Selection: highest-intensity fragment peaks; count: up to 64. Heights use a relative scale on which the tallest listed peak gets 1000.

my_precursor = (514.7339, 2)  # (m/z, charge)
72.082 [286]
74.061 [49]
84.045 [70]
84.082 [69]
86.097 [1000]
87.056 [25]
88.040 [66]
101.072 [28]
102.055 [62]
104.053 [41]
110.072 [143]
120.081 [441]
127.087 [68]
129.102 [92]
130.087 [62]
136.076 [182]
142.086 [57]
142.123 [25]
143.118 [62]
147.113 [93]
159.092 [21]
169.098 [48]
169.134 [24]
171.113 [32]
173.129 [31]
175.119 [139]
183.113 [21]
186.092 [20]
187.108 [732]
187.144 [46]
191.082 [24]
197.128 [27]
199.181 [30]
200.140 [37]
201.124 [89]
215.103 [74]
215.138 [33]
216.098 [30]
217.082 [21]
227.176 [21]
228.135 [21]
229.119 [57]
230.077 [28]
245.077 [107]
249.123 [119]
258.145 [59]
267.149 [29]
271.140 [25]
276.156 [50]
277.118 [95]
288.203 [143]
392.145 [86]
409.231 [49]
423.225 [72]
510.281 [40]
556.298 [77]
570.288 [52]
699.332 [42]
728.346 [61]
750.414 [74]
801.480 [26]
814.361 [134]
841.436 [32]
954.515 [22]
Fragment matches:
a2: 187.108
imm F: 120.081
imm V: 72.082
y6: 814.361
y1: 147.113
y1-H2O: 129.102
DEF internal: 392.145
b2: 215.103
y3: 423.225
imm E-H2O: 84.045
imm K-NH3: 84.082
a1: 88.040
y1-NH3: 130.087
imm E: 102.055
y2-H2O: 258.145
y4: 570.288
y2: 276.156
y5: 699.332
Sequence: DVDEFFEK
Reliability: very strong, 99%
Runners-up: none
Molecular formula: C47H65N9O17 | Precursor error: +3.3 ppm | Share of listed intensity explained: 43% | Cleavages seen: 6 of 7 | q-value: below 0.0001

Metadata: Protein cleavage by trypsin. Fragmentation: HCD.